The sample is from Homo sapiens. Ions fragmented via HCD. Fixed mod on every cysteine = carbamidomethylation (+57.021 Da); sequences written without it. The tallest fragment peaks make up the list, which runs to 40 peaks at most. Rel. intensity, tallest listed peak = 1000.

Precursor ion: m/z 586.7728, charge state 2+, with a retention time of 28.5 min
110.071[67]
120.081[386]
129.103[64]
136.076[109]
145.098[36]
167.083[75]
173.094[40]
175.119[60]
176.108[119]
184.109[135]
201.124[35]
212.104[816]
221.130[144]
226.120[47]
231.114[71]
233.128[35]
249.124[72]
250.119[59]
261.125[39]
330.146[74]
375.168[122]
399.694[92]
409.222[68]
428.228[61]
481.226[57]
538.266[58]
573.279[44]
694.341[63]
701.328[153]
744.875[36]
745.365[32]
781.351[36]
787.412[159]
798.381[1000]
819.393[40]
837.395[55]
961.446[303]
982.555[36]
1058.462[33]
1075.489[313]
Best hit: PNYPYEFSR
Estimated confidence: high
Modified residues: none | Calculated monoisotopic mass: 1171.5298 Da | Explained intensity: 72% | Source protein: Thyroglobulin (TG, P01266) | Stretches of unproven order: F7-S8
Fragment assignments: 120.081 (imm F), 136.076 (imm Y), 175.119 (y1+), 184.109 (a2+), 212.104 (b2+), 261.125 (y4-NH3++), 375.168 (b3+), 399.694 (y6++), 409.222 (y3+), 481.226 (y7++), 538.266 (y4+), 701.328 (y5+), 781.351 (y6-NH3+), 798.381 (y6+), 961.446 (y7+), 1058.462 (y8-NH3+), 1075.489 (y8+)